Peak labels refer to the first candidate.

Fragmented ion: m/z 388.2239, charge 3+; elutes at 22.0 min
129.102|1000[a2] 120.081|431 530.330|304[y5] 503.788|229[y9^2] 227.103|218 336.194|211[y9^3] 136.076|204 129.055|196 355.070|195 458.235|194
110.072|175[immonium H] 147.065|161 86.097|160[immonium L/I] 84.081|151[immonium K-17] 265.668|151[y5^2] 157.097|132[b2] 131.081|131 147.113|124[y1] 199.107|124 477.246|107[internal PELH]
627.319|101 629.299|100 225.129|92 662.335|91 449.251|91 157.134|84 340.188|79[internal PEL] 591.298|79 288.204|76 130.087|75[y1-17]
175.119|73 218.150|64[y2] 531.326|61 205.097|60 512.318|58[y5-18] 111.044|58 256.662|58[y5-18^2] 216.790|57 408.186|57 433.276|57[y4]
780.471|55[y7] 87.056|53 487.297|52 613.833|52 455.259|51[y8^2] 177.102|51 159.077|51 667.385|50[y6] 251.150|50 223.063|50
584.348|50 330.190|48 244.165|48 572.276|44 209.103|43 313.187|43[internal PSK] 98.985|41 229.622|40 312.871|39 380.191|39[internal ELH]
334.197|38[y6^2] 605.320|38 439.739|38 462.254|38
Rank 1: GVPELHPSKAK [almost certain]
Modified residues: none
Calculated monoisotopic mass: 1161.6506 Da
Error: -0.6 ppm
Intensity explained: 48%
Cleavages seen: 8 of 10
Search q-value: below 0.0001

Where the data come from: Material from Mus musculus was analysed. Recorded for this sample: strain: NRAS-mutated mouse melanoma cells; material: cultured melanoma cells; medium: HAM F-12 with 10% fetal bovine serum; extract: anti-ARAF immunoprecipitation, on-bead tryptic digest. The peptides result from digestion with trypsin. Tandem mass spectra were obtained on Q Exactive HF-X by means of HCD fragmentation.